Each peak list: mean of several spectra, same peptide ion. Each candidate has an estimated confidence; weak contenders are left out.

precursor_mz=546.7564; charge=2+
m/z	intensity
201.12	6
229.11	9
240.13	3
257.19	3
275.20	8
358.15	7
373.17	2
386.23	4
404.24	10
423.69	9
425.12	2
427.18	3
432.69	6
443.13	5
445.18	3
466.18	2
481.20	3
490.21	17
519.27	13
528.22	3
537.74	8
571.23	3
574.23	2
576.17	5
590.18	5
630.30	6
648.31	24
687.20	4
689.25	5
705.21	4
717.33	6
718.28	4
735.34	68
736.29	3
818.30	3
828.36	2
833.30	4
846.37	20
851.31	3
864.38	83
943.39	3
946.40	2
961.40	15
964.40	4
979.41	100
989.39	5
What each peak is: {"979.41": "y8", "864.38": "y7", "735.34": "y6", "648.31": "y5", "846.37": "y7-H2O", "490.21": "y8 2+", "961.40": "y8-H2O", "519.27": "y4", "404.24": "y3", "423.69": "y7-H2O 2+", "229.11": "b2", "537.74": "precursor-H2O 2+", "275.20": "y2", "358.15": "b3", "201.12": "a2", "432.69": "y7 2+", "717.33": "y6-H2O", "630.30": "y5-H2O", "689.25": "b6", "386.23": "y3-H2O", "818.30": "b7", "427.18": "b4-H2O", "257.19": "y2-H2O", "481.20": "y8-H2O 2+", "445.18": "b4", "373.17": "internal DEK", "574.23": "b5"}
What it could be:
- LDESEDEKK - secure
PTMs: none
Molecular formula: C44H73N11O21
Theoretical neutral mass: 1091.4982 Da
Residues whose order the peaks leave open: none

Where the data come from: The sample was obtained from Zea mays. Fragmentation was done with CID.